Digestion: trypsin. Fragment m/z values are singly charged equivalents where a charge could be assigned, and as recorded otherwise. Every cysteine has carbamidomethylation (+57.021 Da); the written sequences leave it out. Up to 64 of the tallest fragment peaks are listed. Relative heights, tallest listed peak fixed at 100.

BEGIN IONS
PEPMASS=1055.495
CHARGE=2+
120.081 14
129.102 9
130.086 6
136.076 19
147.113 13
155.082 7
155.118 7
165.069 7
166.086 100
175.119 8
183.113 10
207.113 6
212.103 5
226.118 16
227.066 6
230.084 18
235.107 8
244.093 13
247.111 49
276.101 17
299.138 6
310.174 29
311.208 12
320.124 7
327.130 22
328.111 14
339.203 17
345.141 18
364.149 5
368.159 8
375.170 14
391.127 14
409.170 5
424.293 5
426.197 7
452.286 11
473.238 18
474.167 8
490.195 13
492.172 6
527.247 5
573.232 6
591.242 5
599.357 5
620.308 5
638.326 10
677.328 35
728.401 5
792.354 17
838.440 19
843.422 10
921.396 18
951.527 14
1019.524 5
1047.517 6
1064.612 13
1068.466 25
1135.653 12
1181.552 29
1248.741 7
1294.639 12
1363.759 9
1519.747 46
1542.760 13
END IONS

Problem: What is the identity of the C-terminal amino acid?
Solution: Lysine, symbol K.

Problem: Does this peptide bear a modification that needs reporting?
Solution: Yes. The peptide carries the following: oxidation on M2.

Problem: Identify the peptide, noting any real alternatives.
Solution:
1) VM(ox)QDTPGAILFEDGFYYK	0.99

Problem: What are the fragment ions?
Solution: 120.081 imm. F, 129.102 y1-18, 130.086 y1-17, 136.076 imm. Y, 147.113 y1, 155.082 internal PG, 183.113 b2-64, 226.118 internal PGA, 244.093 internal QD, 247.111 b2, 276.101 internal M(ox)Q, 299.138 internal YY-28, 310.174 y2, 320.124 internal DGF, 327.130 internal YY, 339.203 internal PGAI, 345.141 internal QDT, 368.159 internal GFY, 375.170 b3, 391.127 internal M(ox)QD, 426.197 b4-64, 452.286 internal PGAIL, 473.238 y3, 490.195 b4, 492.172 internal M(ox)QDT, 527.247 b5-64, 573.232 b5-18, 591.242 b5, 599.357 internal PGAILF, 620.308 y4, 677.328 y5, 792.354 y6, 921.396 y7, 1068.466 y8, 1181.552 y9, 1294.639 y10, 1519.747 y13

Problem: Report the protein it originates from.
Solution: SFRICE_010901 (SFRICE_010901, A0A2H1VS26, Spodoptera frugiperda), residues 276 to 293 (not unique: other genes encoding it, 1).

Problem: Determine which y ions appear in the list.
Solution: y1, y2, y3, y4, y5, y6, y7, y8, y9, y10 and y13.